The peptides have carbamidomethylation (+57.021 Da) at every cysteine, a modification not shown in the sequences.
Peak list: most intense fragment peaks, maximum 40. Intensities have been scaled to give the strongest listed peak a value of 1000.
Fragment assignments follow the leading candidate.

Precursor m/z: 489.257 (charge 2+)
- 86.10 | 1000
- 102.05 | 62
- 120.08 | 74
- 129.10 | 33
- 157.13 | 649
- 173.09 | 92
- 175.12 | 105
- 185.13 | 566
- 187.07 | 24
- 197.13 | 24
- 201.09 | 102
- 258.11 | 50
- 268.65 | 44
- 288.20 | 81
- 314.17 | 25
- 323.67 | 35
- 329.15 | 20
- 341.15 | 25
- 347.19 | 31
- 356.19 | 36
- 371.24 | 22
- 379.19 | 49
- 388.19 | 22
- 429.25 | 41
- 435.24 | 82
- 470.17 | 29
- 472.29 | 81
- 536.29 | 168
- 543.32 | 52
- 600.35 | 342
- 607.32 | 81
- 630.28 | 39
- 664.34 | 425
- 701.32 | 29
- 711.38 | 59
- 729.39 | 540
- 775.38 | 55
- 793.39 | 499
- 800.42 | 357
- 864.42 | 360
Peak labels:
| m/z | ion |
|---|---|
| 175.12 | y1 |
| 288.20 | y2 |
| 435.24 | y3 |
| 536.29 | y4 |
| 268.65 | y4²⁺ |
| 607.32 | y5 |
| 664.34 | y6 |
| 793.39 | y7 |
| 864.42 | y8 |
| 185.13 | b2 |
| 314.17 | b3 |
| 371.24 | y3-CH4SO |
| 472.29 | y4-CH4SO |
| 543.32 | y5-CH4SO |
| 600.35 | y6-CH4SO |
| 323.67 | y6-H2O²⁺ |
| 729.39 | y7-CH4SO |
| 775.38 | y7-H2O |
| 388.19 | y7-H2O²⁺ |
| 800.42 | y8-CH4SO |
| 157.13 | a2 |
| 173.09 | internal AT |
| 187.07 | internal EG |
| 201.09 | internal AE |
| 258.11 | internal AEG |
| 329.15 | internal AEGA |
| 86.10 | imm(L/I) |
| 102.05 | imm(E) |
First choice: IAEGATM(+15.99)IR, probability 99%
Modifications: oxidation on M7 | Matched intensity: 93% | Cleavages seen: 8 of 8 | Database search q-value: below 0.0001 | From protein: Pyridoxal 5'-phosphate synthase subunit PdxS (pdxS, A0A0S3UJQ7) | Measured neutral mass: 976.499 Da | Order taken from the database: none

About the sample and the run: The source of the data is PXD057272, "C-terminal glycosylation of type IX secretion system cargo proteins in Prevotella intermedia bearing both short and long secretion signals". The origin of the sample is Prevotella intermedia ATCC 25611 = DSM 20706. Recorded for this sample: strain: ATCC 25611; medium: brain-heart infusion and tryptic soy broth with hemin, vitamin K and cysteine; time: 24 h growth. Proteolytic enzyme: trypsin. The instrument was Orbitrap Fusion Lumos.